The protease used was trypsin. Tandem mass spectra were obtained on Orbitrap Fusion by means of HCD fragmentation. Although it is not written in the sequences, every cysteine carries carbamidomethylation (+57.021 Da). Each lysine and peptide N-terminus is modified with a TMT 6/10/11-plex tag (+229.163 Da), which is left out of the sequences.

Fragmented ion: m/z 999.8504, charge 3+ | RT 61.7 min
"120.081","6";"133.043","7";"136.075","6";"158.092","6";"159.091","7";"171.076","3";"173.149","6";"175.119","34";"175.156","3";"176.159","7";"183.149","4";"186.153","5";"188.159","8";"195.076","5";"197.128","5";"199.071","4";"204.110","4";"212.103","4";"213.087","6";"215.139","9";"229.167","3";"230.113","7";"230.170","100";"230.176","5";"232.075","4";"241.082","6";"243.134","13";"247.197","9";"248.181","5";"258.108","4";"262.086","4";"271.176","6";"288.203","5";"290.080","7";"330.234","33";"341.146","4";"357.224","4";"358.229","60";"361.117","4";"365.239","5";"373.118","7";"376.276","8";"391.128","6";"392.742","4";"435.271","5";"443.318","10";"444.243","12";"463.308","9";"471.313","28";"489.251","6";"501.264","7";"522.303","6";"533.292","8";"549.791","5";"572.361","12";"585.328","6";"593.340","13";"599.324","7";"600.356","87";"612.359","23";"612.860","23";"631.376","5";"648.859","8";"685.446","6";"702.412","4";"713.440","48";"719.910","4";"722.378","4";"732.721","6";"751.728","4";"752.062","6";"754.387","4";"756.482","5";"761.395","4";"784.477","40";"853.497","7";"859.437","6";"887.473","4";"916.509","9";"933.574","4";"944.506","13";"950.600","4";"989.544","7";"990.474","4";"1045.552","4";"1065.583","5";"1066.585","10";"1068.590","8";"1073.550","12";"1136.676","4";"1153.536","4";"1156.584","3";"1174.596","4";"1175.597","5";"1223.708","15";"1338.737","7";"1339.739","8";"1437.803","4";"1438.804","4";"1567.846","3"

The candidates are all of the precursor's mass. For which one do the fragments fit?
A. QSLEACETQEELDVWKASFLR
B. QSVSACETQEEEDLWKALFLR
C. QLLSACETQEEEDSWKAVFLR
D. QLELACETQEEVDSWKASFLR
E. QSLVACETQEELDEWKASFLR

D.

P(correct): 99%
Peak labels:
y1 +R	175.119
y2 +L	288.203
y3 +F	435.271
y4 +S	522.303
y5 +A	593.340
y6 +K	950.600
y7 +W	1136.676
y8 +S	1223.708
y8(2+)	612.359
y9 +D	1338.737
y10 +V	1437.803
b1 +Q	358.229
b2 +L	471.313
b3 +E	600.356
b4 +L	713.440
b5 +A	784.477
b6 +C	944.506
b7 +E	1073.550
b8 +T	1174.596
y1-NH3	158.092
y2-NH3	271.176
y6-NH3	933.574
b8-H2O	1156.584
a1	330.234
a2	443.318
a3	572.361
a4	685.446
a5	756.482
a6	916.509
a7	1045.552
TQ-H2O internal	212.103
LE-CO internal	215.139
TQ internal	230.113
AC internal	232.075
LE internal	243.134
QE internal	258.108
CE-CO internal	262.086
CE internal	290.080
ACE internal	361.117
CET-H2O internal	373.118
CET internal	391.128
SWK internal	631.376
SWKA internal	702.412
imm F	120.081
imm C(cam)	133.043
imm W	159.091
tag ion	230.170
y8(2+) M+1	612.860
b8 M+1	1175.597
y9 M+1	1339.739
y10 M+1	1438.804